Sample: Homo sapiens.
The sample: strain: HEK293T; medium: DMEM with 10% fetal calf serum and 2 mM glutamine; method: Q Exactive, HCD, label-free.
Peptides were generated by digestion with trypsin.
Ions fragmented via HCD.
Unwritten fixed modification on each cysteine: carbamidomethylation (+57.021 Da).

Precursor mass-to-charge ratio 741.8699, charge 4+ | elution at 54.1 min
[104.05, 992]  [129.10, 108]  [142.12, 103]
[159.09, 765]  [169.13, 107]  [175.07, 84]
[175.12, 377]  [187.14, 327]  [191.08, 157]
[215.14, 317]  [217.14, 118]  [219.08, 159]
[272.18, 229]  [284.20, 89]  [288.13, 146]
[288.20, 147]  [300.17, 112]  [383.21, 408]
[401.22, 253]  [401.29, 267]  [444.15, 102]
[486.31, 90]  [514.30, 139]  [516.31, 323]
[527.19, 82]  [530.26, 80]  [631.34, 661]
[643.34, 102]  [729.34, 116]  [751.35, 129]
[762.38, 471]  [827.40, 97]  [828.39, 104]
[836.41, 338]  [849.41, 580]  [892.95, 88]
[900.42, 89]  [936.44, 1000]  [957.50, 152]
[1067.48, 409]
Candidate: ITWIEGKEPGCETIGLLMSSMDDLIR
Certainty: secure, 99%
Lower-ranked matches: n/a
PTMs: only the fixed ones
Elemental formula: C128H210N32O42S3
Calculated monoisotopic mass: 2963.4443 Da
Error: +2.1 ppm
Intensity explained: 92%
Organism: Homo sapiens
Order not fixed by the main ion series: I1-T2, G6-E8, P9-T13, I14-G15
Peak annotations:
175.12,y1
288.20,y2
401.29,y3
516.31,y4
631.34,y5
762.38,y6
849.41,y7
936.44,y8
1067.48,y9
215.14,b2
401.22,b3
514.30,b4
643.34,b5
957.50,b8
751.35,b13++
836.41,b15++
892.95,b16++
383.21,b3-H2O
827.40,b15-H2O++
187.14,a2
486.31,a4
175.07,internal SS
191.08,internal MS-CO
219.08,internal MS
272.18,internal WI-CO
284.20,internal IGL
288.13,internal TW
300.17,internal WI
444.15,internal EPGC
530.26,internal TWIE
104.05,imm. M
159.09,imm. W